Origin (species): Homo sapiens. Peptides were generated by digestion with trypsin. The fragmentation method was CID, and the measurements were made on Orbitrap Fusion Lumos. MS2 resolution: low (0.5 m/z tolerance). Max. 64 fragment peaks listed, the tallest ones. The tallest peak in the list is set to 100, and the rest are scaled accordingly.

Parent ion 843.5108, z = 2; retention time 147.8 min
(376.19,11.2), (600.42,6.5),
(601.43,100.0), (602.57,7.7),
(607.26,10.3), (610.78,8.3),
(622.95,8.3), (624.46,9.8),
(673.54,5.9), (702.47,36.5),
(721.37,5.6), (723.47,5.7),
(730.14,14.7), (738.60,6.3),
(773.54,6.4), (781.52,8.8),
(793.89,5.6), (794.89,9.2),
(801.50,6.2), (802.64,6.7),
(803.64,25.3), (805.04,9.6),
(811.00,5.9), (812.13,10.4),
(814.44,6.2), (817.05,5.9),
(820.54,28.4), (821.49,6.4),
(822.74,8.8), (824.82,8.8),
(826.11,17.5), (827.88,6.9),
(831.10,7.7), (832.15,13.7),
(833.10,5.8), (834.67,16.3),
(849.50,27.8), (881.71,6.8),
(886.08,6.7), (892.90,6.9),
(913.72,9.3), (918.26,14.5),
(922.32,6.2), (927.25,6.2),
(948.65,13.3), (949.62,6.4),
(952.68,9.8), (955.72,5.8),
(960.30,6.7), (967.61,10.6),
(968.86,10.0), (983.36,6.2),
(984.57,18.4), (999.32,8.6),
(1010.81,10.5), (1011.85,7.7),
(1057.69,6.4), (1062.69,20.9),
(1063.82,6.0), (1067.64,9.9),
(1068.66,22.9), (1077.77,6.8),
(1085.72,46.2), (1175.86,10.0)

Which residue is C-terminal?
That is lysine (K).

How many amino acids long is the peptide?
A total of 13 residues.

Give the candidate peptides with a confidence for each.
NIIGLLNVFTPQK[TMT6plex]
Est. probability: 0.99

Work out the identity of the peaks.
376.19 is y1; 601.43 is y3; 602.57 is y3 isotope; 624.46 is b6; 673.54 is y10 2+; 702.47 is y4; 721.37 is b7-NH3; 730.14 is y11 2+; 738.60 is b7; 820.54 is b8-NH3; 821.49 is b8-NH3 isotope; 834.67 is precursor-H2O 2+; 849.50 is y5; 948.65 is y6; 949.62 is y6 isotope; 967.61 is b9-NH3; 984.57 is b9; 1057.69 is a10; 1062.69 is y7; 1063.82 is y7 isotope; 1067.64 is b10-H2O; 1068.66 is b10-NH3; 1085.72 is b10; 1175.86 is y8

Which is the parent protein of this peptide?
Mitogen-activated protein kinase 8 (MAPK8, P45983), residues 84 to 96.